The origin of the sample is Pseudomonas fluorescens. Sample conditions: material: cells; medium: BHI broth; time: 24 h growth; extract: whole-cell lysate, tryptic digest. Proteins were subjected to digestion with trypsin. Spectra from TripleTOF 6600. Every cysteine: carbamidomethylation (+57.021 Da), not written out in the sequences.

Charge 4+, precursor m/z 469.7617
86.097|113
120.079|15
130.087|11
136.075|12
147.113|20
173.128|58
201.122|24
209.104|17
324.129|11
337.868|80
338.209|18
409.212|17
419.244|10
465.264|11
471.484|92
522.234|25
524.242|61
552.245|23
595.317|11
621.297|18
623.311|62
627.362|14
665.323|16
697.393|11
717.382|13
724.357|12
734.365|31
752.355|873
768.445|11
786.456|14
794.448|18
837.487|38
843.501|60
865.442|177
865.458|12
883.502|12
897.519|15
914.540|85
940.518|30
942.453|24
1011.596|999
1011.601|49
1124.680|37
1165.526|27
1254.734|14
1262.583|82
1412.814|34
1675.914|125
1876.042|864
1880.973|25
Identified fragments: y10 at 1011.596; b7 at 752.355; b8 at 865.442; y16 at 1675.914; imm. L/I at 86.097; y9 at 914.540; y10(3+) at 337.868; b6 at 623.311; b5 at 524.242; y8 at 843.501; a2 at 173.128; y11 at 1124.680; b2 at 201.122; y1 at 147.113; b4 at 409.212; int. AH at 209.104; y9-17 at 897.519; y12(2+) at 627.362; a7 at 724.357; b17(2+) at 865.458; y1-17 at 130.087; p-18(4+) at 465.264; int. AHD at 324.129; a6 at 595.317
Peptide matches: {"SLAHDVEIPAGLRELGAK": 0.99}
Modifications: none
Molecular formula: C82H138N24O26
Calculated mass: 1875.0214 Da
Error: -2.0 ppm
Matched intensity: 66%
Bonds covered: 9 of 17
Residues whose order the peaks leave open: S1-L2, A3-H4, G11-A17